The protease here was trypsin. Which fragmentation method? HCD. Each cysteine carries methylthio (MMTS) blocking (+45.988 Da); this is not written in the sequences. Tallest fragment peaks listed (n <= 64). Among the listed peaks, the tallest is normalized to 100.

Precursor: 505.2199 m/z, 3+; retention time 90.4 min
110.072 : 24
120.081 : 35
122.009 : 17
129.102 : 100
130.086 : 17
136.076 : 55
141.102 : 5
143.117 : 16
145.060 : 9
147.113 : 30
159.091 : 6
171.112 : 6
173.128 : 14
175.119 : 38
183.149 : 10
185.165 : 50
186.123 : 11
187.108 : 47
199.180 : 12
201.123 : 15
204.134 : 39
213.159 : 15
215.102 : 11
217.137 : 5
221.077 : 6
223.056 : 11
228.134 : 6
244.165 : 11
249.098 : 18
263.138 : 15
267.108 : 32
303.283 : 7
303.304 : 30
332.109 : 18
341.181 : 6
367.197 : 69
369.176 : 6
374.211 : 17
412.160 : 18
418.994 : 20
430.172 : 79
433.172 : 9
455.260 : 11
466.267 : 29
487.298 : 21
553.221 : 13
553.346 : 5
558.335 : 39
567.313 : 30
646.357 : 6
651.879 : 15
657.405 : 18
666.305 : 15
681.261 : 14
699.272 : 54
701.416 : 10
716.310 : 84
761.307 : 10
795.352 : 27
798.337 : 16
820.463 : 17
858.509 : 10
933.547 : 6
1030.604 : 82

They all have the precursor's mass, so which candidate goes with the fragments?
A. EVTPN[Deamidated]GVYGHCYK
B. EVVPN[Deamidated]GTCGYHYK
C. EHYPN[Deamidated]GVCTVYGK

Answer: C
The b and y ion matches total 1 for A, 1 for B and 10 for C.

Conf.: strong
Labelled peaks:
ion	m/z
y1	147.113
y2	204.134
y3	367.197
y4	466.267
y5	567.313
y6	716.310
b2	267.108
b3	430.172
b6	699.272
b7	798.337
y1-H2O	129.102
y1-NH3	130.086
y2-H2O	186.123
y2-NH3	187.108
b2-H2O	249.098
b3-H2O	412.160
b6-H2O	681.261
internal TV-CO	173.128
internal TV	201.123
internal VY	263.138
internal PN[Deamidated]GV	369.176
internal YPN[Deamidated]G	433.172
H immonium	110.072
Y immonium	136.076